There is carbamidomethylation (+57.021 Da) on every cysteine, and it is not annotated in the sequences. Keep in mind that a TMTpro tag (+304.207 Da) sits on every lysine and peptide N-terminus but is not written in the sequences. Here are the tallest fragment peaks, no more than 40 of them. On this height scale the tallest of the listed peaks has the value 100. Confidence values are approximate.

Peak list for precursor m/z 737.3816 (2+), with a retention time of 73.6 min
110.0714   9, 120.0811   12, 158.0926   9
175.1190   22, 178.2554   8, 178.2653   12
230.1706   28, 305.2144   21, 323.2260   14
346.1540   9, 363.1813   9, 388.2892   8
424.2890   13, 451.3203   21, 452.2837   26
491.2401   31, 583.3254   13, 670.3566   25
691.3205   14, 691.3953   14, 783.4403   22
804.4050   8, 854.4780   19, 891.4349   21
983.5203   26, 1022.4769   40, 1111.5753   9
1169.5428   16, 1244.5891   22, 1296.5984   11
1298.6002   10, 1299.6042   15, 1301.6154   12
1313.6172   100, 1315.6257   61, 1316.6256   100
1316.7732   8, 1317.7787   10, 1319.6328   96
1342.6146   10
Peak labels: 175.1190 = y1 +R, 363.1813 = y3 +MG, 491.2401 = y4 +Q, 691.3205 = y6 +AE, 804.4050 = y7 +I, 891.4349 = y8 +S, 1022.4769 = y9 +M, 452.2837 = b1 +F, 583.3254 = b2 +M, 670.3566 = b3 +S, 783.4403 = b4 +I, 854.4780 = b5 +A, 983.5203 = b6 +E, 1111.5753 = b7 +Q, 158.0926 = y1-NH3, 346.1540 = y3-NH3, 424.2890 = a1, 120.0811 = F immonium, 305.2144 = whole tag
Proposed peptide: FMSIAEQMGR (99%)
Modified residues: only the fixed ones
Elemental formula: C57[13C]7H105N15[15N]2O18S2
Monoisotopic mass: 1472.7440 Da
Mass error: +3.1 ppm
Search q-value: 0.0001
Residues whose order the peaks leave open: M8-G9

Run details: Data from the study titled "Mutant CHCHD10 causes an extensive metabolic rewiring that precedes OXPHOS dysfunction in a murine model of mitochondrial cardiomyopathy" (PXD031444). The analysed material came from Mus musculus. Sample conditions: material: heart. The protease used was trypsin. MS instrument: Orbitrap Fusion Lumos | fragmentation: HCD.